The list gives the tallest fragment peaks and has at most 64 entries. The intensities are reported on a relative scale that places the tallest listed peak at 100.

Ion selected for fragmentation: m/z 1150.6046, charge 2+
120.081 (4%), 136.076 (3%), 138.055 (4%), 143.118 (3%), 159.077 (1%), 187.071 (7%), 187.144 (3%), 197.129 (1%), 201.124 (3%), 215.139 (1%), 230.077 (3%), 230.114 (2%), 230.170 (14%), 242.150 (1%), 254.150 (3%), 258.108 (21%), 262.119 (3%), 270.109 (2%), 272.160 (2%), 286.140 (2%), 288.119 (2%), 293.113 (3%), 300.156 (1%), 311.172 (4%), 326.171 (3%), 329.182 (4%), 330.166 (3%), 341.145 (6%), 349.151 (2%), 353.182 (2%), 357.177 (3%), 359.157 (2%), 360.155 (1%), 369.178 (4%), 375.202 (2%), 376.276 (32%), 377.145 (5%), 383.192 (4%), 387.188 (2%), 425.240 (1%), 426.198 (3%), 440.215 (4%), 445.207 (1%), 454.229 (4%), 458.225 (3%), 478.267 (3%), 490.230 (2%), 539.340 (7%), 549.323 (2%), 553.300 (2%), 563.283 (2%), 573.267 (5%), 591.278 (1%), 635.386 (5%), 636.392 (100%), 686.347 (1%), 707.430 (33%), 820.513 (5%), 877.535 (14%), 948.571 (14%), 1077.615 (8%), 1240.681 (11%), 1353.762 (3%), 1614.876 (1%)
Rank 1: ADAVTLDGGFIYEAGLAPYK(+229.16)
Match probability: 99%
Close rivals: -
Modified residues: a TMT 6/10/11-plex tag on K20
Elemental formula: C104[13C]4H163N22[15N]O32
Precursor error: +0.3 ppm
Explained intensity: 82%
Bonds covered: 15 of 19
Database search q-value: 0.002
Neutral mass: 2299.195 Da
Residues the ladder does not order: A1-D2, L6-D7, G8-F10
Fragment annotation: F immonium 120.081, Y immonium 136.076, a2 159.077, b2 187.071, internal TL-CO 187.144, internal TL-H2O 197.129, internal VT 201.124, internal TL 215.139, internal DGG 230.077, a3 230.114, tag ion 230.170, internal AGL 242.150, internal AVT-H2O 254.150, b3 258.108, internal GGF 262.119, internal AVT 272.160, internal DAV 286.140, internal YE 293.113, a4 329.182, internal TLD 330.166, b4 357.177, internal GGFI 375.202, y1 376.276, internal DGGF 377.145, internal DAVT 387.188, b5-H2O 440.215, b5 458.225, y2 539.340, b6-H2O 553.300, y3 636.392, y4 707.430, y5 820.513, y6 877.535, y7 948.571, y8 1077.615, y9 1240.681, y10 1353.762, y13 1614.876

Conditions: In terms of species, the sample is from Homo sapiens. Experimental condition: material: lung tissue; clinical group: never-smoker lung adenocarcinoma without EGFR or ALK alteration; extract: tryptic peptides, high-pH reversed-phase fraction, global proteome; fraction: 8. Enzyme used for proteolysis: trypsin. The measurements used Q Exactive as the mass spectrometer and HCD for fragmentation.